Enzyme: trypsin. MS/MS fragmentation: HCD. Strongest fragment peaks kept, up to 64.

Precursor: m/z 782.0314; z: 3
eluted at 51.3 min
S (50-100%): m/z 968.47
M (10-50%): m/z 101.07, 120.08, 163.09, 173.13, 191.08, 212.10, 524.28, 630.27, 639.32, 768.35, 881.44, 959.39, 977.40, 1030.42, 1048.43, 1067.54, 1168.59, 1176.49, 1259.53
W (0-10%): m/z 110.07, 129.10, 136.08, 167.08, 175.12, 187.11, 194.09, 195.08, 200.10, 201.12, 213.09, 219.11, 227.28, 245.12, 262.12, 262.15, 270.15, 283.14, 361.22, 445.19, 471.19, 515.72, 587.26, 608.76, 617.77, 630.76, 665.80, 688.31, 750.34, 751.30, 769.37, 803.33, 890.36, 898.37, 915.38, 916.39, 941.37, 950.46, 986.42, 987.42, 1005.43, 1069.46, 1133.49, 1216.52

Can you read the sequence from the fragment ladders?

The 3+ precursor at m/z 782.0314 corresponds to a neutral mass of 2343.072 Da.

y fragments, read from the C-terminus, starting with one water and one proton (19.018):
y1 175.12: +156.10 = R
y2 262.15: +87.03 = S
y3 361.22: +99.07 = V
y4 524.28: +163.06 = Y
y6 768.35: +244.07 = tentatively D + E, or M(+15.99) + P, order unknown
y7 881.44: +113.09 = L/I
y8 968.47: +87.03 = S
y9 1067.54: +99.07 = V
y10 1168.59: +101.05 = T
Remaining mass between the last y ion and MH+: 1175.49 = a stretch that the mass alone does not identify

b series, read from the N-terminus, beginning at a proton (1.007):
b1 191.08: +190.07 = F with the terminal +43.01
b2 262.12: +71.04 = A
b ion 587.26: +325.14 = a stretch that the mass alone does not identify
b ion 688.31: +101.05 = T
b ion 803.33: +115.02 = D
b ion 890.36: +87.03 = S
b ion 977.40: +87.04 = S
b ion 1048.43: +71.03 = A
b ion 1176.49: +128.06 = Q

What the steps support is (carb)-FA{325.14}TDSSAQTVSL{244.07}YVSR; they leave the rest open. Any L could be I.

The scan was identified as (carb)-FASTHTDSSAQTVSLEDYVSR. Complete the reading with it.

325.14: STH, 325.139 by calculation
244.07: ED, 244.070 by calculation
Peptide mass: 2343.061 Da (calculated).

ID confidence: probable
Fragment ions: 175.12 = y1, 262.15 = y2, 361.22 = y3, 524.28 = y4, 768.35 = y6, 881.44 = y7, 968.47 = y8, 1067.54 = y9, 1168.59 = y10, 191.08 = b1, 262.12 = b2, 587.26 = b5, 688.31 = b6, 803.33 = b7, 890.36 = b8, 977.40 = b9, 1048.43 = b10, 1176.49 = b11, 245.12 = y2-17, 750.34 = y6-18, 950.46 = y8-18, 959.39 = b9-18, 1030.42 = b10-18, 515.72 = b10-18^2, 1259.53 = b12-18, 630.27 = b12-18^2, 630.76 = b12-17^2, 163.09 = a1, 173.13 = internal-TV-28, 187.11 = internal-VS, 200.10 = internal-AQ, 201.12 = internal-TV, 445.19 = internal-SLED, 101.07 = imm(Q), 110.07 = imm(H), 120.08 = imm(F), 136.08 = imm(Y)